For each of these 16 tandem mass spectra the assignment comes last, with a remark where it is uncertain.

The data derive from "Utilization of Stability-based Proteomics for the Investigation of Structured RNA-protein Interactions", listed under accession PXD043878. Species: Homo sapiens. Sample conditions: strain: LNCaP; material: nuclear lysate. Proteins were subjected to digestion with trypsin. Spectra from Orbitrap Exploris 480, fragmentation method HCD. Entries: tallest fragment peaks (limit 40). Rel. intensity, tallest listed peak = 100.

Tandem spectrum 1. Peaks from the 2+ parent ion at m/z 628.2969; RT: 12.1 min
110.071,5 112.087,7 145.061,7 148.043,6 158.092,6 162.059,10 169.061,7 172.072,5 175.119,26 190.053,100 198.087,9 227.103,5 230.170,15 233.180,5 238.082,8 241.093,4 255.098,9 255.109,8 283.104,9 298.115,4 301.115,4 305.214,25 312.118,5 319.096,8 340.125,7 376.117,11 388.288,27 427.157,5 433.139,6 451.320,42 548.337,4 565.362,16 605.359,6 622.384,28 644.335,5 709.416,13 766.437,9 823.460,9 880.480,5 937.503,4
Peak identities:
451.320 → y1
565.362 → y2
622.384 → y3
709.416 → y4
766.437 → y5
823.460 → y6
880.480 → y7
937.503 → y8
190.053 → b1
319.096 → b2
376.117 → b3
433.139 → b4
548.337 → y2-NH3
605.359 → y3-NH3
255.098 → b2-CH4SO
312.118 → b3-CH4SO
162.059 → a1
145.061 → GS internal
172.072 → GN internal
301.115 → EGGG internal
305.214 → intact tag
Likeliest peptide: (+42.01)-M(+15.99)EGGGGSGNK(+304.21)
Estimated confidence: confident, 99%
Theoretical neutral mass: 1254.5835 Da; Precursor mass error: -3.4 ppm; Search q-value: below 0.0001

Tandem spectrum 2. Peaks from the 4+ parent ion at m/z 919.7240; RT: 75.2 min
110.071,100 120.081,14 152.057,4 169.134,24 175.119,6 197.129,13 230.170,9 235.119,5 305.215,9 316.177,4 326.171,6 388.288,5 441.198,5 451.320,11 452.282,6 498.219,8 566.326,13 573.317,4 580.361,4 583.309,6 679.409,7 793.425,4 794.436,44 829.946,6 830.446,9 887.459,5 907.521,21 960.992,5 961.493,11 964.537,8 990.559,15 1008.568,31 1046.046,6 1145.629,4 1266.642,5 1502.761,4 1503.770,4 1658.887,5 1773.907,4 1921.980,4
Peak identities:
451.320 → y1
580.361 → y2
1658.887 → y11
829.946 → y11^2
1773.907 → y12
887.459 → y12^2
960.992 → y13^2
1046.046 → y15^2
961.493 → y22^3
452.282 → b1
566.326 → b2
679.409 → b3
794.436 → b4
907.521 → b5
1008.568 → b6
1145.629 → b7
573.317 → b7^2
990.559 → b6-H2O
169.134 → PV-CO internal
197.129 → PV internal
235.119 → HP internal
326.171 → PVE internal
441.198 → PVED internal
498.219 → PVEDG internal
110.071 → Imm-H
120.081 → Imm-F
305.215 → intact tag
830.446 → y11^2 isotope
Likeliest peptide: (+304.21)-FNLDLTHPVEDGIFDSGNFEQFLREK(+304.21)
Estimated confidence: confident, 99%
Theoretical neutral mass: 3674.8866 Da; Precursor mass error: -5.4 ppm; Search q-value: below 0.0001

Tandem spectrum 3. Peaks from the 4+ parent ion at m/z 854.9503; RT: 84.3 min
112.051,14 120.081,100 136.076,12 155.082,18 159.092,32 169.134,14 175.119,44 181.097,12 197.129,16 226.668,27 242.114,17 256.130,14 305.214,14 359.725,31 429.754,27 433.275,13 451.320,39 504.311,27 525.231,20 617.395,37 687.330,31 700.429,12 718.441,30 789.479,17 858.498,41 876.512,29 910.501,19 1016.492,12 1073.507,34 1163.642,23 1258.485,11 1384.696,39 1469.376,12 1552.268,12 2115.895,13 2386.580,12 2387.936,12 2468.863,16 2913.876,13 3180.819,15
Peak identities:
175.119 → y1
687.330 → y5
1016.492 → y8
1073.507 → y9
1384.696 → y12
433.275 → b1
504.311 → b2
617.395 → b3
718.441 → b4
789.479 → b5
876.512 → b6
700.429 → b4-H2O
858.498 → b6-H2O
1163.642 → b9-H2O
155.082 → PG internal
169.134 → PV-CO internal
197.129 → PV internal
256.130 → PGT internal
120.081 → Imm-F
136.076 → Imm-Y
305.214 → intact tag
Likeliest peptide: (+304.21)-QALTASFASLPVPGTGETPTLGTLDFYMAR
Estimated confidence: fairly confident, 90%
Theoretical neutral mass: 3415.7658 Da; Precursor mass error: +1.8 ppm; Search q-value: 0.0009

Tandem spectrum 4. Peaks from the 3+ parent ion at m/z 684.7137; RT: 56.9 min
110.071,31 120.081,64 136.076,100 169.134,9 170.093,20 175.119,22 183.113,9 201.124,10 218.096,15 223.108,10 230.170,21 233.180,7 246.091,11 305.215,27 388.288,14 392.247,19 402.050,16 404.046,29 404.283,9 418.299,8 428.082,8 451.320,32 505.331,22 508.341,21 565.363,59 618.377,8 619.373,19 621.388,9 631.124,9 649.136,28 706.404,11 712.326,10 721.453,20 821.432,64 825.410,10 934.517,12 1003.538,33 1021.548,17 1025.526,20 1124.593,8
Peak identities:
451.320 → y1
508.341 → y2
565.363 → y3
721.453 → y5
392.247 → b1
505.331 → b2
619.373 → b3
706.404 → b4
821.432 → b5
934.517 → b6
1021.548 → b7
1003.538 → b7-H2O
183.113 → IS-H2O internal
201.124 → IS internal
120.081 → Imm-F
136.076 → Imm-Y
305.215 → intact tag
Likeliest peptide: (+304.21)-SLNSDISYFGVGGK(+304.21)
Estimated confidence: confident, 99%
Theoretical neutral mass: 2051.1185 Da; Precursor mass error: +0.4 ppm; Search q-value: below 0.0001

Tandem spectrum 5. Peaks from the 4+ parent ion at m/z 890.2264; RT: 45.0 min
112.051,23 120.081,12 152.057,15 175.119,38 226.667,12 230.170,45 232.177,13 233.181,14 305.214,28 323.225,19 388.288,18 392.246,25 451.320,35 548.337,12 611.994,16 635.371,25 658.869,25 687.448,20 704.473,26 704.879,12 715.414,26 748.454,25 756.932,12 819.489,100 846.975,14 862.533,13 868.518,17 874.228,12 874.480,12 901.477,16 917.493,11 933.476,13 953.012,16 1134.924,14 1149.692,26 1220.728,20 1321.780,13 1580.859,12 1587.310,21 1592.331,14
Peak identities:
175.119 → y1
704.473 → y3
1149.692 → y8
1220.728 → y9
1321.780 → y10
846.975 → y13^2
392.246 → b1
658.869 → b6^2
715.414 → b7^2
933.476 → b11^2
687.448 → y3-NH3
874.228 → precursor-CH4SO^4
120.081 → Imm-F
305.214 → intact tag
874.480 → precursor-CH4SO^4 isotope
Likeliest peptide: (+304.21)-SFSK(+304.21)EELM(+15.99)SSDLEETAGSTSIPK(+304.21)R
Estimated confidence: fairly confident, 90%
Theoretical neutral mass: 3556.8752 Da; Precursor mass error: +0.4 ppm; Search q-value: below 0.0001

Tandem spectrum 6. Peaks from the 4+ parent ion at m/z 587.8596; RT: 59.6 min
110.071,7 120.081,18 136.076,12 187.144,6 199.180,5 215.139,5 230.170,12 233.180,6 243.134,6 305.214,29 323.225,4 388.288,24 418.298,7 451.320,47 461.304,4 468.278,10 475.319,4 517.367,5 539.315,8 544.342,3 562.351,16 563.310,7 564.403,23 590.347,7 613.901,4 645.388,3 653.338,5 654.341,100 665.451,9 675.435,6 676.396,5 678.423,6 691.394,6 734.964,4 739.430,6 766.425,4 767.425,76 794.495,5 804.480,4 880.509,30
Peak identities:
451.320 → y1
564.403 → y2
665.451 → y3
794.495 → y4
613.901 → y5^2
678.423 → y6^2
734.964 → y7^2
468.278 → b1
539.315 → b2
654.341 → b3
767.425 → b4
880.509 → b5
739.430 → a4
187.144 → TL-CO internal
215.139 → TL internal
243.134 → LE internal
544.342 → EK(+304.21)-H2O internal
562.351 → EK(+304.21) internal
675.435 → LEK(+304.21) internal
691.394 → EK(+304.21)E internal
804.480 → LEK(+304.21)E internal
136.076 → Imm-Y
305.214 → intact tag
Likeliest peptide: (+304.21)-YADLLLEK(+304.21)ETLK(+304.21)
Estimated confidence: confident, 99%
Theoretical neutral mass: 2347.4184 Da; Precursor mass error: -3.9 ppm; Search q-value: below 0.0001

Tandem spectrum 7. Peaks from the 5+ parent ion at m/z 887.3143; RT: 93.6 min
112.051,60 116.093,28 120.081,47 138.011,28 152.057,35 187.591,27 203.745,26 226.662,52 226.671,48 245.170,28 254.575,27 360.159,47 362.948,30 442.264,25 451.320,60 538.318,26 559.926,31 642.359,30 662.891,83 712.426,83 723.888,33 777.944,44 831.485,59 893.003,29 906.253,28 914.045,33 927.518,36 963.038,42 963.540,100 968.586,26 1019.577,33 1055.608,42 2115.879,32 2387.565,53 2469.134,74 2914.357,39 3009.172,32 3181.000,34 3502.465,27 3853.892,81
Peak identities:
451.320 → y1
914.045 → y12^2
662.891 → b6^2
712.426 → b7^2
777.944 → b8^2
927.518 → b11^2
963.038 → b12^2
1019.577 → b13^2
360.159 → EVM internal
120.081 → Imm-F
Likeliest peptide: (+304.21)-VFPDK(+304.21)EVMLDAALALAAEISSK(+304.21)SPVAVQSTK(+304.21)
Estimated confidence: fairly confident, 90%
Theoretical neutral mass: 4431.5445 Da; Precursor mass error: -2.1 ppm; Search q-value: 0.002

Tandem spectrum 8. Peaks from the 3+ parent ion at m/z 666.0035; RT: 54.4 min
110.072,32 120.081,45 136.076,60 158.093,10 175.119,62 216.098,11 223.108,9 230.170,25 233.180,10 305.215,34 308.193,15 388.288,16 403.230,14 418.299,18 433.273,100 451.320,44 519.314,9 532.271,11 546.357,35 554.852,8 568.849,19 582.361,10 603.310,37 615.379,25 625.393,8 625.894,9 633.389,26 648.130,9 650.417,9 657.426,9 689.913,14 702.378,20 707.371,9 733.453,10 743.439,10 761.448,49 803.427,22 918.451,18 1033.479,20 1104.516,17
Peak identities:
175.119 → y1
403.230 → y3
532.271 → y4
603.310 → y5
702.378 → y6
803.427 → y7
918.451 → y8
1033.479 → y9
1104.516 → y10
433.273 → b1
546.357 → b2
633.389 → b3
761.448 → b4
158.093 → y1-NH3
615.379 → b3-H2O
743.439 → b4-H2O
733.453 → a4
216.098 → SQ internal
305.215 → intact tag
Likeliest peptide: (+304.21)-QISQMADDTVAELDR
Estimated confidence: confident, 99%
Theoretical neutral mass: 1994.9904 Da; Precursor mass error: -0.8 ppm; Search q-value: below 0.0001

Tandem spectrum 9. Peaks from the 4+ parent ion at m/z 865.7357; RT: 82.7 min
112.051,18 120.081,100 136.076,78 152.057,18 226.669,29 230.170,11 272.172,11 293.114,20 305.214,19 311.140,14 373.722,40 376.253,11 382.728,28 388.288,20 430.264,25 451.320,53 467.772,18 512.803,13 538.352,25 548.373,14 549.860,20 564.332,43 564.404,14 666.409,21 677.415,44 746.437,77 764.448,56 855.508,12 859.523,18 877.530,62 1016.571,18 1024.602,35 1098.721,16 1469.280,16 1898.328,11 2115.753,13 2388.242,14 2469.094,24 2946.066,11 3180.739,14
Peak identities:
451.320 → y1
538.352 → y2
666.409 → y3
1098.721 → y4
549.860 → y4^2
564.332 → b3
677.415 → b4
764.448 → b5
877.530 → b6
1024.602 → b7
746.437 → b5-H2O
859.523 → b6-H2O
293.114 → YE internal
311.140 → FY internal
120.081 → Imm-F
136.076 → Imm-Y
305.214 → intact tag
Likeliest peptide: (+304.21)-STAISLFYELSENDLNFIK(+304.21)QSK(+304.21)
Estimated confidence: fairly confident, 90%
Theoretical neutral mass: 3458.9119 Da; Precursor mass error: +0.5 ppm; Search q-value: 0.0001

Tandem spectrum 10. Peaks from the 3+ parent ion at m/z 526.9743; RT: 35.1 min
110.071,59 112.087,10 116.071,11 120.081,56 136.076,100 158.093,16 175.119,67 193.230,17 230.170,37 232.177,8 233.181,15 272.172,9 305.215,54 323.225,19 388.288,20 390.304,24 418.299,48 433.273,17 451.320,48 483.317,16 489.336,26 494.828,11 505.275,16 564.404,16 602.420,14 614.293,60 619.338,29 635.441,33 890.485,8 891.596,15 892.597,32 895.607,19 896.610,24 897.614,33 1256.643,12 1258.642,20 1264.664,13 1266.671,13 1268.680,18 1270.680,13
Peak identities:
175.119 → y1
614.293 → y4
483.317 → b3^2
158.093 → y1-NH3
112.087 → Imm-R-NH3
120.081 → Imm-F
136.076 → Imm-Y
305.215 → intact tag
Likeliest peptide: (+304.21)-K(+304.21)IDYFER
Estimated confidence: fairly confident, 90%
Theoretical neutral mass: 1577.9063 Da; Precursor mass error: -3.3 ppm; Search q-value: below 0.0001

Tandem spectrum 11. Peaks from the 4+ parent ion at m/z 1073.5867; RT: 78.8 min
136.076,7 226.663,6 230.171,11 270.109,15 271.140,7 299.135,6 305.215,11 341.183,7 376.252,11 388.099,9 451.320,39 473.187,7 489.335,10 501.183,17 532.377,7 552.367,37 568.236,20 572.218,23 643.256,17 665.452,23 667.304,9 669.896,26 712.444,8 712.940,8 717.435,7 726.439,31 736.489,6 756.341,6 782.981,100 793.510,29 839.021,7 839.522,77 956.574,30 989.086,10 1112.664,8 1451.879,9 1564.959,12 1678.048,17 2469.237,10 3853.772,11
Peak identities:
451.320 → y1
552.367 → y2
665.452 → y3
736.489 → y4
793.510 → y5
956.574 → y6
1112.664 → y8
489.335 → b2
669.896 → b7^2
1451.879 → b8
726.439 → b8^2
1564.959 → b9
782.981 → b9^2
1678.048 → b10
839.522 → b10^2
717.435 → b8-H2O^2
270.109 → PGD internal
271.140 → AQA internal
299.135 → PSN internal
568.236 → PSNPGD internal
136.076 → Imm-Y
305.215 → intact tag
Likeliest peptide: (+304.21)-LAK(+304.21)DSNTILLPSNPGDVTSMVAQAM(+15.99)GVYGALTK(+304.21)
Estimated confidence: tentative, 50%
Competing matches: (+304.21)-LAK(+304.21)DSNTILLPSNPGDVTSM(+15.99)VAQAMGVYGALTK(+304.21), tentative, 40%
Localization is not certain.

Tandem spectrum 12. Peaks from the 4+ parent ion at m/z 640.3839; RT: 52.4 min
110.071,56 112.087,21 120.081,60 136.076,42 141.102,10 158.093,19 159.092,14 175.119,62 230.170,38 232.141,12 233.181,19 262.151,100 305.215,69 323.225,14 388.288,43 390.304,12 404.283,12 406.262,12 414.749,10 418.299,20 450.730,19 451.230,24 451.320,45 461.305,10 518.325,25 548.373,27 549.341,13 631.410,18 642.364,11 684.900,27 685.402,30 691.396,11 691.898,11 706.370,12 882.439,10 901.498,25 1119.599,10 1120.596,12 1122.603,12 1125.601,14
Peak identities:
175.119 → y1
262.151 → y2
418.299 → b1
549.341 → b2
158.093 → y1-NH3
390.304 → a1
112.087 → Imm-R-NH3
305.215 → intact tag
Likeliest peptide: (+304.21)-IMK(+304.21)LDNEIK(+304.21)ALDSR
Estimated confidence: fairly confident, 90%
Theoretical neutral mass: 2557.5083 Da; Precursor mass error: -0.7 ppm; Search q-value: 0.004

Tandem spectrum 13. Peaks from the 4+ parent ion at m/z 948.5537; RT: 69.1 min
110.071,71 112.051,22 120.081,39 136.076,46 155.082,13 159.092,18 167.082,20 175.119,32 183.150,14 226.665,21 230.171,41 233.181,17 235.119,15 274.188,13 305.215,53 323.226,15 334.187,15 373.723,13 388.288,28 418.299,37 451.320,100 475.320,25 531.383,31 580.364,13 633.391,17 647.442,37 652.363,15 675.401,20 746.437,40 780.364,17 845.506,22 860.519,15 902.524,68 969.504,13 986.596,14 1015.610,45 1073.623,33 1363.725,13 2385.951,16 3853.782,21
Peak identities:
451.320 → y1
580.364 → y2
1073.623 → y13^2
475.320 → b2
675.401 → b4
746.437 → b5
845.506 → b6
902.524 → b7
1015.610 → b8
235.119 → HP internal
334.187 → PVH internal
110.071 → Imm-H
136.076 → Imm-Y
305.215 → intact tag
Likeliest peptide: (+304.21)-GIAEAVGLPSIPVHPIGYYDAQK(+304.21)LLEK(+304.21)
Estimated confidence: fairly confident, 90%
Theoretical neutral mass: 3790.1855 Da; Precursor mass error: +0.1 ppm; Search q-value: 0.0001

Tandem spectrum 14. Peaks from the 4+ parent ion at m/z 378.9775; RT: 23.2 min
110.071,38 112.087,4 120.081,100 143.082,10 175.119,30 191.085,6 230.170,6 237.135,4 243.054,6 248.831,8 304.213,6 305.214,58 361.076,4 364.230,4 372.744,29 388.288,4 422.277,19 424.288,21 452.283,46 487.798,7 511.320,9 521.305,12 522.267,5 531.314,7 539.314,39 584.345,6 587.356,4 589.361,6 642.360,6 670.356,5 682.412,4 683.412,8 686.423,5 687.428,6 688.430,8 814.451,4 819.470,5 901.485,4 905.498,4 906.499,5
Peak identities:
175.119 → y1
304.213 → y2^2
372.744 → y3^2
248.831 → y3^3
422.277 → y4^2
487.798 → y5^2
531.314 → y6^2
452.283 → b1
539.314 → b2
670.356 → b3
364.230 → y3-NH3^2
521.305 → b2-H2O
424.288 → a1
511.320 → a2
642.360 → a3
237.135 → VH internal
110.071 → Imm-H
112.087 → Imm-R-NH3
120.081 → Imm-F
305.214 → intact tag
Likeliest peptide: (+304.21)-FSMVHK(+304.21)R
Estimated confidence: confident, 99%
Theoretical neutral mass: 1511.8892 Da; Precursor mass error: -5.5 ppm; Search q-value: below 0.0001

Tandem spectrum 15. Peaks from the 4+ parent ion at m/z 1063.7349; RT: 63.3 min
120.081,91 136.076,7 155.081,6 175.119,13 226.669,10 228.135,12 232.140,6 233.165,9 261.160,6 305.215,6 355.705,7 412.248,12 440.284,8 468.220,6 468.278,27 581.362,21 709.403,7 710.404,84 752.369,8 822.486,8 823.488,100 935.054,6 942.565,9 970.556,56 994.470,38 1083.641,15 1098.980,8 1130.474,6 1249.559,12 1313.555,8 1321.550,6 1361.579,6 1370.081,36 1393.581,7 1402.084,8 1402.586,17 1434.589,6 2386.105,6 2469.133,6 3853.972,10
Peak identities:
175.119 → y1
232.140 → y2
752.369 → y8
994.470 → y10
1313.555 → y13
468.278 → b1
581.362 → b2
710.404 → b3
823.488 → b4
970.556 → b5
1083.641 → b6
1249.559 → y13-CH4SO
440.284 → a1
942.565 → a5
155.081 → PG internal
228.135 → LN internal
233.165 → LF-CO internal
261.160 → LF internal
120.081 → Imm-F
136.076 → Imm-Y
305.215 → intact tag
Likeliest peptide: (+304.21)-YIELFLNSTPGGGSGMGGSGM(+15.99)GGYGRDGM(+15.99)DNQGGYGSVGR
Estimated confidence: tentative, 45%
Competing matches: (+304.21)-YIELFLNSTPGGGSGM(+15.99)GGSGMGGYGRDGM(+15.99)DNQGGYGSVGR, tentative, 40%; (+304.21)-YIELFLNSTPGGGSGM(+15.99)GGSGM(+15.99)GGYGRDGMDNQGGYGSVGR, doubtful, 5%
Localization is not certain.

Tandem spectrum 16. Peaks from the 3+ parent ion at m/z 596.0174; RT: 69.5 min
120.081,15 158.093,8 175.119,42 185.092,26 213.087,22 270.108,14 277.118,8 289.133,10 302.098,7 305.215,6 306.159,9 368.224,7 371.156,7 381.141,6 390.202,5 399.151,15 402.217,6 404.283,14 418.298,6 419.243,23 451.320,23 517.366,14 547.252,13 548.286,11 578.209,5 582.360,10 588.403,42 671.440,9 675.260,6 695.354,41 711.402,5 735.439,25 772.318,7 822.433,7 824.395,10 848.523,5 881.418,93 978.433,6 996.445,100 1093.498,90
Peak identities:
451.320 → y1
582.360 → y2
711.402 → y3
404.283 → b1
517.366 → b2
588.403 → b3
735.439 → b4
848.523 → b5
822.433 → y4-NH3
671.440 → b4-CH4SO
305.215 → intact tag
Likeliest peptide: (+304.21)-VLAM(+15.99)LVQEMK(+304.21)
Estimated confidence: confident, 99%
Theoretical neutral mass: 1785.0389 Da; Precursor mass error: -4.8 ppm; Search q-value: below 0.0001